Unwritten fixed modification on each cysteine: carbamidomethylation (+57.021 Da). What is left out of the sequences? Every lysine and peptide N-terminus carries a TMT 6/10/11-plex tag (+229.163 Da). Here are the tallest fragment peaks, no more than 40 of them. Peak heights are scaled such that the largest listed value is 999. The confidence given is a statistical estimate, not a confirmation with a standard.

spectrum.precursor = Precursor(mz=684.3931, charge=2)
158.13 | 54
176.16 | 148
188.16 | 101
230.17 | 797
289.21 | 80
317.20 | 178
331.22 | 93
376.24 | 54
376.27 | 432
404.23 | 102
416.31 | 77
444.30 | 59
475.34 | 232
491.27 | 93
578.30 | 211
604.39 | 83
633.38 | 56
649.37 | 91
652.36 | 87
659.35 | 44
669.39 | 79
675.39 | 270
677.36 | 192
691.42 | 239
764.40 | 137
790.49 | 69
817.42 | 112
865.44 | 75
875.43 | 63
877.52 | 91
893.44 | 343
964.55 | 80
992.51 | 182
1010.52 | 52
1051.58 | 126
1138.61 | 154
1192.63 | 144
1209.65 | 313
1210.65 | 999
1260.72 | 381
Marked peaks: {"intact tag": 230.17, "y1": 376.27, "b7": 893.44, "precursor-H2O²⁺": 675.39, "y4": 691.42, "y2": 475.34, "b4": 578.30, "b5": 677.36, "b8": 992.51, "b1": 317.20, "b6": 764.40, "y8": 1051.58, "b2": 404.23, "b3": 491.27, "y6": 877.52, "a5": 649.37, "y3": 604.39, "a1": 289.21, "y7": 964.55, "a7": 865.44, "y5": 790.49, "b7-H2O": 875.43, "a2": 376.24, "b5-H2O": 659.35}
Proposed sequence: SSSSVSEVK
How sure: near certain
Chemical formula: C52[13C]8H104N12[15N]2O21
Mass error: +0.5 ppm
Share of listed intensity explained: 59%
Bonds covered: 8 of 8
Organism: Nematostella vectensis
Order taken from the database: none

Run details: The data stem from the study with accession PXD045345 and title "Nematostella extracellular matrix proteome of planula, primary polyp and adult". The sample material stems from Nematostella vectensis. Experimental condition: material: decellularized mesoglea (extracellular matrix). Digested with trypsin. The mass spectrometer used for acquisition was Q Exactive.